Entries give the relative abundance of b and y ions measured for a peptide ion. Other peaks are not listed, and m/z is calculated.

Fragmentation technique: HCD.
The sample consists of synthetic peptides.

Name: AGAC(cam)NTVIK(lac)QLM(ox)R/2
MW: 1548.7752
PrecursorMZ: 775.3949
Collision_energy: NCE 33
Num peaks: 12
129.066 10 b2+
175.119 24 y1+
200.103 21 b3+
322.154 17 y2+
435.238 20 y3+
438.752 2 y6++
563.297 38 y4+
763.413 72 y5+
876.497 100 y6+
975.566 53 y7+
1076.613 31 y8+
1190.656 31 y9+

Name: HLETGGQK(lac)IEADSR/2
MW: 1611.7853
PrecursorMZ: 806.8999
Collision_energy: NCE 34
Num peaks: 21
175.119 60 y1+
251.150 77 b2+
262.151 84 y2+
377.178 5 y3+
380.193 14 b3+
448.215 13 y4+
481.241 4 b4+
577.258 9 y5+
690.342 13 y6+
723.342 6 b7+
890.458 9 y7+
923.458 5 b8+
1036.542 6 b9+
1075.538 14 y9+
1132.559 30 y10+
1165.585 6 b10+
1233.607 50 y11+
1236.622 4 b11+
1351.649 11 b12+
1362.650 100 y12+
1475.734 33 y13+

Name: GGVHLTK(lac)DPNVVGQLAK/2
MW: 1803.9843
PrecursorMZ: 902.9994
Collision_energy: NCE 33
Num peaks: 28
147.113 21 y1+
214.119 3 b3+
218.150 25 y2+
331.234 19 y3+
351.178 79 b4+
459.293 5 y4+
464.262 51 b5+
516.314 54 y5+
546.278 13 b10++
565.309 23 b6+
595.812 34 b11++
615.382 26 y6+
645.346 9 b12++
714.451 8 y7+
765.425 17 b7+
796.444 21 y14++
880.452 66 b8+
925.547 100 y9+
977.505 6 b9+
1040.573 29 y10+
1091.548 19 b10+
1190.616 34 b11+
1240.690 18 y11+
1289.685 12 b12+
1341.737 51 y12+
1346.706 8 b13+
1454.821 24 y13+
1474.765 6 b14+

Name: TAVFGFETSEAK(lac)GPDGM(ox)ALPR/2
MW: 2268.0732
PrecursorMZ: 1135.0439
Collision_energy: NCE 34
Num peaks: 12
173.092 50 b2+
175.119 50 y1+
272.160 33 b3+
272.172 100 y2+
385.256 12 y3+
456.293 15 y4+
476.250 10 b5+
660.350 27 y6+
872.429 18 y8+
929.451 67 y9+
1129.567 13 y10+
1200.604 16 y11+

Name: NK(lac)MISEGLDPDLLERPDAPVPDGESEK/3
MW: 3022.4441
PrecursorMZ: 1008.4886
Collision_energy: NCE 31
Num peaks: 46
147.113 5 y1+
276.155 2 y2+
315.166 100 b2+
363.187 4 y3+
381.169 1 y7++
388.186 1 b6++
446.207 44 b3+
473.239 2 b8++
479.230 1 y9++
492.230 3 y4+
549.251 12 y5+
559.291 12 b4+
646.323 2 b5+
664.278 1 y6+
698.839 3 y13++
761.331 19 y7+
775.365 1 b6+
819.902 3 y15++
832.387 3 b7+
860.400 1 y8+
876.444 2 y16++
933.958 2 y17++
940.975 1 b16++
957.452 4 y9+
982.484 41 y18++
1028.490 11 y10+
1039.997 10 y19++
1060.498 2 b9+
1082.533 1 b19++
1096.540 4 y20++
1125.050 20 y21++
1157.551 1 b10+
1189.572 3 y22++
1233.088 38 y23++
1238.107 1 b22++
1240.569 4 y12+
1289.630 17 y24++
1355.150 17 y25++
1374.655 1 b25++
1396.670 1 y13+
1498.746 1 b13+
1525.713 1 y14+
1627.788 1 b14+
1638.797 1 y15+
1751.881 3 y16+
1963.961 2 y18+

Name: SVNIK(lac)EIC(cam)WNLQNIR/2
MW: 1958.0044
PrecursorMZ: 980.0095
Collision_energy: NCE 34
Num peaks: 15
175.119 38 y1+
187.108 39 b2+
288.203 14 y2+
301.151 100 b3+
402.246 22 y3+
414.235 18 b4+
530.305 22 y4+
608.816 3 y9++
614.351 8 b5+
643.389 17 y5+
658.819 3 b10++
743.393 10 b6+
757.432 35 y6+
856.477 3 b7+
943.511 44 y7+

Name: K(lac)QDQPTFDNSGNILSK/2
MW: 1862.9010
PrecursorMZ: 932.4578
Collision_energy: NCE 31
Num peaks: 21
147.113 33 y1+
234.145 24 y2+
329.182 76 b2+
347.229 45 y3+
444.209 70 b3+
460.313 2 y4+
572.267 47 b4+
631.377 19 y6+
669.320 4 b5+
718.409 15 y7+
759.347 4 b13++
770.368 8 b6+
832.452 12 y8+
947.479 7 y9+
1032.463 1 b8+
1094.548 3 y10+
1146.506 3 b9+
1195.595 9 y11+
1292.648 100 y12+
1420.707 4 y13+
1535.734 10 y14+